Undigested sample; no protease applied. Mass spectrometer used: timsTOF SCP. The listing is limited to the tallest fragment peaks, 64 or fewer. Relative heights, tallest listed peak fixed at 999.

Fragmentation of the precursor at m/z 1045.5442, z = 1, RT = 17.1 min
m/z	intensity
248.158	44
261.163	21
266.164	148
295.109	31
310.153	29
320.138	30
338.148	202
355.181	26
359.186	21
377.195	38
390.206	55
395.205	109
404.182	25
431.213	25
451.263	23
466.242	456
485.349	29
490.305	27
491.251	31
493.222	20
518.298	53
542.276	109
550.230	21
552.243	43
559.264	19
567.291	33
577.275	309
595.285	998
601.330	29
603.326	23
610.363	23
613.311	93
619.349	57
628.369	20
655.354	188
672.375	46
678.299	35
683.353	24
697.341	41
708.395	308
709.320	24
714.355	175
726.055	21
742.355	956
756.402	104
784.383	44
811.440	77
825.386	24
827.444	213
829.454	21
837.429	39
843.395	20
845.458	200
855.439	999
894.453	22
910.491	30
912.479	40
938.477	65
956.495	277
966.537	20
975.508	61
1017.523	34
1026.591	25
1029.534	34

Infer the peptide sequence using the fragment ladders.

Converting the precursor at m/z 1045.5442 (1+) to neutral mass gives 1044.537 Da.

For the y series, read from the C-terminus and start from water plus a proton (19.018):
y? 451.263: +432.245 = an open gap
y? 708.395: +257.132 = tentatively A + W, or E + K, or R + T, order unknown
y? 845.458: +137.063 = H
Last y ion to MH+: 200.09 = tentatively A + E, order unknown

Reading from the N-terminal end, the b series starts at a proton (1.007):
b? 338.148: +337.141 = an open gap
b? 466.242: +128.094 = K
b? 595.285: +129.043 = E
b? 742.355: +147.070 = F
b? 855.439: +113.084 = L/I
b? 956.495: +101.056 = T
Subtracting water and the last b ion from MH+: 71.04 = A

Sequence with mass gaps: [200.09 Da]HKEFLTA. Each L may be isoleucine.

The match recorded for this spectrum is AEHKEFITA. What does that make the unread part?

The gap of 200.09 is AE, calculated 200.080.
The peptide's calculated mass is 1044.524 Da.

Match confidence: confident, 99%
Labelled peaks:
int(FI)	261.163
int(HK)	266.164
a3	310.153
b3	338.148
int(EHK-H2O)	377.195
int(EFI)	390.206
int(EHK)	395.205
y4	451.263
b4	466.242
int(EFIT)	491.251
int(KEFI)	518.298
int(HKEF)	542.276
a5	567.291
b5-H2O	577.275
b5	595.285
y6	708.395
a6	714.355
b6	742.355
y7-H2O	827.444
b7-H2O	837.429
y7	845.458
b7	855.439
b8-H2O	938.477
b8	956.495